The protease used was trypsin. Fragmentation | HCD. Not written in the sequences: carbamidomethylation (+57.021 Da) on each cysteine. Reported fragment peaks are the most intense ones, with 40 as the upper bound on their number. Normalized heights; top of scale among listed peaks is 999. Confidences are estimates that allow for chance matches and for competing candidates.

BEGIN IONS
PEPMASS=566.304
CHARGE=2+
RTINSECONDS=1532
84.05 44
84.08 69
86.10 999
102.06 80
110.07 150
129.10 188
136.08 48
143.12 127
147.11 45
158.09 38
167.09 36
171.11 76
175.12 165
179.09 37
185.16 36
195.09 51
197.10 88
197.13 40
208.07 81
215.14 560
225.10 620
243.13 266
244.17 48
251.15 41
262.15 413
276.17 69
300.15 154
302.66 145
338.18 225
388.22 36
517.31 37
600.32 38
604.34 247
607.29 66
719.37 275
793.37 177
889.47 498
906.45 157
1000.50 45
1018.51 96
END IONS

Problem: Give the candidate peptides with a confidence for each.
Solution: LEGLDSQLTR, very strong

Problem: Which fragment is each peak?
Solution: imm E-H2O (84.05); imm L/I (86.10); imm E (102.06); internal-GL-CO (143.12); y1-NH3 (158.09); internal-GL (171.11); y1 (175.12); a2 (215.14); b2 (243.13); y2 (276.17); b3 (300.15); y4 (517.31); y5 (604.34); y6 (719.37); y8 (889.47); y9-H2O (1000.50); y9 (1018.51)
Looks chimeric with: SHLWMVDSR (2+, m/z 565.77): b2 (225.10); y2 (262.15); b3 (338.18); y5 (607.29); y6 (793.37); y7 (906.45)